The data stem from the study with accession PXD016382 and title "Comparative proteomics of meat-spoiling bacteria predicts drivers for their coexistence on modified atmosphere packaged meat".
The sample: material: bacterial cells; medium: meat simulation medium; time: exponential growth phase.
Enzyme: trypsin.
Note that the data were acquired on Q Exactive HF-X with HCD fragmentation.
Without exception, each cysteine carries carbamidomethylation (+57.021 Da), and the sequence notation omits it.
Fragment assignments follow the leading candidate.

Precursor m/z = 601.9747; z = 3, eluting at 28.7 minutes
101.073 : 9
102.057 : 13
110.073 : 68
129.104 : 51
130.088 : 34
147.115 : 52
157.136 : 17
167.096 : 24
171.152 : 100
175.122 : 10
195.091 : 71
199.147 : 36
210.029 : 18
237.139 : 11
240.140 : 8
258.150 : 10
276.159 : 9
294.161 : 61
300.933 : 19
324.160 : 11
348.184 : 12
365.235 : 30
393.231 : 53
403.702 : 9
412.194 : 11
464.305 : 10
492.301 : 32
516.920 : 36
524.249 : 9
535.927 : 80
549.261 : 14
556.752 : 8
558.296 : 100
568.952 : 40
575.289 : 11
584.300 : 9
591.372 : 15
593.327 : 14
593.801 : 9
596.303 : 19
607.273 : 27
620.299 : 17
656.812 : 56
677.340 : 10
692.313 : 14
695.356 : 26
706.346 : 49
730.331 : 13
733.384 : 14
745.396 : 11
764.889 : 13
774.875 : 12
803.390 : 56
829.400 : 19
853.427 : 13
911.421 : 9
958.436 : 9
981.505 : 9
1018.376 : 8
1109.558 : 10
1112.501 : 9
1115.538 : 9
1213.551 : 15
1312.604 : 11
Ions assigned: 101.07 (imm Q) | 102.06 (imm E) | 110.07 (imm H) | 129.10 (y1-H2O) | 130.09 (y1-NH3) | 147.12 (y1) | 167.10 (internal GH-CO) | 171.15 (a2) | 195.09 (internal GH) | 199.15 (b2) | 237.14 (internal HV) | 258.15 (y2-H2O) | 276.16 (y2) | 294.16 (internal VGH) | 348.18 (y6++) | 365.24 (a4) | 393.23 (b4) | 403.70 (y7-NH3++) | 464.31 (a5) | 492.30 (b5) | 516.92 (y13+++) | 535.93 (y14+++) | 556.75 (y9++) | 558.30 (y5) | 568.95 (y15+++) | 591.37 (b6) | 596.30 (precursor-NH3+++) | 607.27 (y10++) | 656.81 (y11++) | 677.34 (y6-H2O) | 695.36 (y6) | 706.35 (y12++) | 764.89 (b14++) | 774.88 (y13++) | 803.39 (y14++) | 829.40 (b15++) | 981.51 (b9) | 1109.56 (b10) | 1112.50 (y9) | 1213.55 (y10) | 1312.60 (y11)
Likeliest peptide: VVGHVVTCEQHPNAEK (99%)
Modified residues: only the fixed ones | Mass error: +16.0 ppm | Cleavages seen: 12 of 15 | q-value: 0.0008 | From protein: Phenylalanine--tRNA ligase beta subunit (pheT, A0A1D2L887) | Position in protein: 47-62 | Protein's organism: Brochothrix thermosphacta | Precursor neutral mass: 1802.902 Da | Termini: one end was not made by the enzyme | Order not fixed by the main ion series: C8-E9, P12-A14